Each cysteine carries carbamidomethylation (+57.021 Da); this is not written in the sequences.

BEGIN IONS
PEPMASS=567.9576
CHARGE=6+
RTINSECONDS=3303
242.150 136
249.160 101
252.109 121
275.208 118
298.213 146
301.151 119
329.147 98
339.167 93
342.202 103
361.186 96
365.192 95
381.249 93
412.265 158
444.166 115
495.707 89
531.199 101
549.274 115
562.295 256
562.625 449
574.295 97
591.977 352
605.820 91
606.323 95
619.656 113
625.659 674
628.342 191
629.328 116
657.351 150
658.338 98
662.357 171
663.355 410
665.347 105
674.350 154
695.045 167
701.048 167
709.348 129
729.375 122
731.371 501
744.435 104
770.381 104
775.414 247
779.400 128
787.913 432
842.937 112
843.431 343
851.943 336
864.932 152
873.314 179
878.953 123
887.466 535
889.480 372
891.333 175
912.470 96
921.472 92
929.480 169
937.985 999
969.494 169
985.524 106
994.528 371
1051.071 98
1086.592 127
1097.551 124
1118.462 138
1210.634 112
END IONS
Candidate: DVNDSGSSEVQIALLTAQINHLQGHFSEHKK, 0.99
Modified residues: none | Molecular formula: C146H232N44O50 | Calculated mass: 3401.6964 Da | Precursor error: +1.6 ppm | Matched intensity: 71% | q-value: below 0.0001 | Protein match: Small ribosomal subunit protein uS15 (rpsO, Q7MYY9) | Precursor neutral mass: 3401.702 Da | Order not shown by the fragments: D1-N3, D4-E9, V10-Q11, S27-E28
Assignments: 242.15 = internal QI; 252.11 = internal NH; 275.21 = y2; 298.21 = internal IAL; 301.15 = a3; 329.15 = b3; 365.19 = internal INH; 412.27 = y3; 549.27 = y9++; 591.98 = y15+++; 605.82 = y10++; 606.32 = y10++ isotope; 625.66 = y16+++; 628.34 = y5; 663.36 = y17+++; 665.35 = y11-H2O++; 674.35 = y11++; 701.05 = y18+++; 731.37 = y12++; 775.41 = y6; 779.40 = y13-NH3++; 787.91 = y13++; 842.94 = y14-H2O++; 843.43 = y14-NH3++; 851.94 = y14++; 878.95 = y15-NH3++; 887.47 = y15++; 891.33 = b9; 912.47 = y7; 929.48 = y16-NH3++; 937.99 = y16++; 969.49 = y8; 985.52 = y17-H2O++; 994.53 = y17++; 1051.07 = y18++; 1086.59 = y19++; 1097.55 = y9; 1118.46 = b11; 1210.63 = y10

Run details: The sample under study is from Photorhabdus laumondii. Proteolytic enzyme: trypsin. The instrument was Q Exactive.